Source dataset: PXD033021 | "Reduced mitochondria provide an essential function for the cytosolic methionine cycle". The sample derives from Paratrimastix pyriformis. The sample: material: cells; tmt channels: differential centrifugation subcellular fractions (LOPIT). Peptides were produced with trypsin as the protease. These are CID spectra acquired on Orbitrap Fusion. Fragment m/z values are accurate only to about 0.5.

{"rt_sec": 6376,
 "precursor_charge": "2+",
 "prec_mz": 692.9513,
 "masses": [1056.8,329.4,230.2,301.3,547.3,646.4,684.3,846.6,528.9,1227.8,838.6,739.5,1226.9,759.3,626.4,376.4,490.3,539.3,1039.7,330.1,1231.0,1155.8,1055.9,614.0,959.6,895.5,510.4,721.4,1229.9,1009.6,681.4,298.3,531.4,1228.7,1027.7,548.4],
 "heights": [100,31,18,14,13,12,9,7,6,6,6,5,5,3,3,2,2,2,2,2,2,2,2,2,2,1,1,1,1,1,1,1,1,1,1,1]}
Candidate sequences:
1. [+229.1629]-VPLSIVGNK[+229.1629] (confident)
Mass error: +1.8 ppm; Explained intensity: 81%; Bonds covered: 7 of 8; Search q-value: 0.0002; Taxon: Paratrimastix pyriformis; Order not fixed by the main ion series: P2-L3
Peak labels: 376.4: y1, 490.3: y2, 547.3: y3, 646.4: y4, 759.3: y5, 846.6: y6, 1056.8: y8, 528.9: y8++, 329.4: b1, 539.3: b3, 626.4: b4, 739.5: b5, 838.6: b6, 1009.6: b8, 1039.7: y8-NH3, 301.3: a1, 684.3: precursor-H2O++, 548.4: y3 isotope